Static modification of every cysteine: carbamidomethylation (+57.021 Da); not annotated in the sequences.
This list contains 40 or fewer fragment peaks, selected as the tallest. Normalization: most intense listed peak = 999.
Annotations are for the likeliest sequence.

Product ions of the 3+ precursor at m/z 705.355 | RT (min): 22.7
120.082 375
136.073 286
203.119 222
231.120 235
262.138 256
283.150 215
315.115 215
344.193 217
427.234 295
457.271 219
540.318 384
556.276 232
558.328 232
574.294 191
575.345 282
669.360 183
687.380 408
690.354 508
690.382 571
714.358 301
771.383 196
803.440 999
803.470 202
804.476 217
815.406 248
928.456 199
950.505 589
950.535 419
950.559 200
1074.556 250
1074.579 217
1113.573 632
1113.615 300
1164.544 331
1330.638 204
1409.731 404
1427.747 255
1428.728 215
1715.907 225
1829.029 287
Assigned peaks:
F immonium	120.082
Y immonium	136.073
a2	203.119
b2	231.120
y2	262.138
b4-H2O	427.234
b5-H2O	540.318
b5	558.328
y5	575.345
b6-H2O	669.360
b6	687.380
y6	690.354
y12^2+	714.358
y7	803.440
y8	950.505
y9	1113.573
b10	1164.544
y11	1330.638
Possible sequences:
1. MVITIEPGCYFIDSLLDK - 0.99
Chemical formula: C96H152N20O29S2 | Calculated mass: 2113.0476 Da | Bonds covered: 10 of 17 | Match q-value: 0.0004 | Order not fixed by the main ion series: M1-V2, I3-I5, G8-C9, S14-L16, D17-K18

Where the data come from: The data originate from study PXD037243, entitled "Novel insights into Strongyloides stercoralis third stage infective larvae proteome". Organism of origin: Strongyloides stercoralis. Sample conditions: material: infective third-stage larvae (iL3); time: 3 days agar plate culture; extract: RapiGest SF in TEAB lysate, tryptic digest. Digested with trypsin. Recorded on TripleTOF 5600.